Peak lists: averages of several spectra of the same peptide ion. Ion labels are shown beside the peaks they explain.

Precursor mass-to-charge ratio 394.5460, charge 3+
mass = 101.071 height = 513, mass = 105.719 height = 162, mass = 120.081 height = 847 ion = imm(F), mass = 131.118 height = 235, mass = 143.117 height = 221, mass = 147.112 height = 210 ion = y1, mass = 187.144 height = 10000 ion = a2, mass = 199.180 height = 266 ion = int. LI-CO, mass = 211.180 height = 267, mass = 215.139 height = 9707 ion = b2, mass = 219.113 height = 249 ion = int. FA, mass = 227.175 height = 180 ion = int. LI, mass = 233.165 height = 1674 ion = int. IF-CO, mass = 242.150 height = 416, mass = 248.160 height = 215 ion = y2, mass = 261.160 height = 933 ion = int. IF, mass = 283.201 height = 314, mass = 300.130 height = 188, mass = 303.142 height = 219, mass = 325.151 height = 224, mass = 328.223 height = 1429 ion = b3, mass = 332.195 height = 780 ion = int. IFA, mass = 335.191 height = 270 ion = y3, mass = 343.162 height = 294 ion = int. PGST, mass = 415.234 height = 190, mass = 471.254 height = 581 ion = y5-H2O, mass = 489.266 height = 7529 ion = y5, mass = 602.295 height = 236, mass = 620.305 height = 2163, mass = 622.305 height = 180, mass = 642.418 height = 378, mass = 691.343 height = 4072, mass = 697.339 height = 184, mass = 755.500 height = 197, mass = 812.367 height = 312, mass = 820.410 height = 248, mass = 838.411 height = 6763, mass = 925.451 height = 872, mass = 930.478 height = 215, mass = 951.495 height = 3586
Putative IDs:
#1 TLIFAM[Oxidation]PGSTK, 0.99
Molecular formula: C53H88N12O16S
Theoretical neutral mass: 1180.6162 Da
Explained intensity: 61%
Taxon: Escherichia coli
Stretches of unproven order: T1-L2, F4-M6, P7-G8

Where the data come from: This sample is of Escherichia coli origin. The fragmentation method was HCD.